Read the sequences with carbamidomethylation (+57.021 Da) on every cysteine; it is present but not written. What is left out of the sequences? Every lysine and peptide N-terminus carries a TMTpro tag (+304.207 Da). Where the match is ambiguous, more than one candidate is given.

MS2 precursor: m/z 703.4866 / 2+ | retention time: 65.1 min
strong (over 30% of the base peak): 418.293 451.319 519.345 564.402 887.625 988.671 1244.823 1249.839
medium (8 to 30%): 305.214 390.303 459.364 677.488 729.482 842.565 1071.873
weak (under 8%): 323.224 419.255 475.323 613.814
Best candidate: LTPLILK (prob. 0.80)
Measured neutral mass: 1404.959 Da
Labelled peaks: whole tag at 305.21 | a1 at 390.30 | b1 at 418.29 | y1 at 451.32 | b2 at 519.35 | y2 at 564.40 | y3 at 677.49 | b4 at 729.48 | b5 at 842.57 | y5 at 887.63 | y6 at 988.67

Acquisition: The specimen is from Homo sapiens. Sample conditions: run type: fraction series; extract: whole proteome (no phospho-enrichment); tmt channels: vehicle (DMSO) or ALK inhibitor (AL1), monoculture or coculture with fibroblasts, 4 replicates each; fraction: 09. Digest: trypsin. Instrument used: Q Exactive.